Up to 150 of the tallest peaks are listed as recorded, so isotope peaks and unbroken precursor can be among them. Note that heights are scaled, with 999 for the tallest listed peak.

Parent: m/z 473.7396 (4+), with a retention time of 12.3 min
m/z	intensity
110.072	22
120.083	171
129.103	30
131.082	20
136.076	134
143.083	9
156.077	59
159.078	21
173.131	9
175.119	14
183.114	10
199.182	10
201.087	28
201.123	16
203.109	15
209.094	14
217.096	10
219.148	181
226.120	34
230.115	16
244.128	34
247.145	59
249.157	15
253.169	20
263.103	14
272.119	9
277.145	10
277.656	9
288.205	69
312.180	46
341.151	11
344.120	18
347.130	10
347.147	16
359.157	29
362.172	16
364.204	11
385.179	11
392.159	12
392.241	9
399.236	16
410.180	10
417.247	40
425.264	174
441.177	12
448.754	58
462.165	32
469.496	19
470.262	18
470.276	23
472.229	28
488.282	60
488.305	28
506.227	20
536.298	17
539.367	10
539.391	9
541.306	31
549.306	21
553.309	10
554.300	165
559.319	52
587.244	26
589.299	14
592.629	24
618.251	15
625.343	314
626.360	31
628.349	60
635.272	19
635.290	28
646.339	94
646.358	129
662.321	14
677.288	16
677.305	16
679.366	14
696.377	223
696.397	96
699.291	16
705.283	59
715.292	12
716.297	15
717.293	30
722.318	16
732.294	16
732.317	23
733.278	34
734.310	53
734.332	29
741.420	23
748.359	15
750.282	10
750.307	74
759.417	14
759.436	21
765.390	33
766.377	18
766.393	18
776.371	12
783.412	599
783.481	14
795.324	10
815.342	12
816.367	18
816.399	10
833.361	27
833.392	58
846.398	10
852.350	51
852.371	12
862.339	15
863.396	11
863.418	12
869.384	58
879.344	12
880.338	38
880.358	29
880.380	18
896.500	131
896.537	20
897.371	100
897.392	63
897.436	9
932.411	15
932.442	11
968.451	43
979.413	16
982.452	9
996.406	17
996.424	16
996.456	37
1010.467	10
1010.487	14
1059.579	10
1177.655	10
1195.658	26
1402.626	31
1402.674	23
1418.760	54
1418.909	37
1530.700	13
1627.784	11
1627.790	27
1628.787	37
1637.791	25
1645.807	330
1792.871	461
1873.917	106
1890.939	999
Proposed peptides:
1. VFDKDGNGYISAAELRH (99%)
Modifications: none
Calculated monoisotopic mass: 1890.9224 Da
Explained intensity: 50%
Bond coverage: 15 of 16
From protein: Calmodulin-1 (CALM1, P0DP23)
Position in protein: 92-108
Annotation: 783.41 [y7], 1792.87 [y16], 1645.81 [y15], 625.34 [y5], 696.38 [y6], 219.15 [a2], 425.26 [y3], 120.08 [immonium F], 554.30 [y4], 136.08 [immonium Y], 896.50 [y8], 247.15 [b2], 156.08 [y1], 833.39 [b8], 448.75 [y8++], 312.18 [y2], 968.45 [a9], 996.46 [b9], 1628.79 [y15-NH3], 244.13 [DK internal], 359.16 [DKD internal], 201.09 [AE internal], 1627.79 [y15-H2O], 1402.67 [y13], 470.28 [AELR internal], 110.07 [immonium H], 159.08 [SA internal], 506.23 [FDKD internal], 131.08 [SA-CO internal], 766.38 [y7-NH3], 816.37 [b8-NH3], 344.12 [DGNG internal], 536.30 [y4-H2O], 201.12 [IS internal], 399.24 [ELR internal], 230.12 [SAA internal], 362.17 [b3], 979.41 [b9-NH3], 662.32 [b6], 263.10 [FD internal], 392.16 [GNGY internal], 776.37 [b7], 183.11 [IS-H2O internal], 173.13 [IS-CO internal], 143.08 [AA internal], 277.66 [y4++]

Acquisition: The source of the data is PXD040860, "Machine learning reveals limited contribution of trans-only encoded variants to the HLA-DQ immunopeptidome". This one is from Homo sapiens. Sample details: run type: fraction series; strain: IHW09090; material: HLA-homozygous B lymphoblastoid cells; medium: RPMI with 15% fetal bovine serum and sodium pyruvate; extract: HLA-DQ-bound peptides (SPVL3 antibody affinity eluate); fraction: RP-HPLC fraction 20. Prep note: protease digestion skipped. The instrument in this experiment was TripleTOF 5600.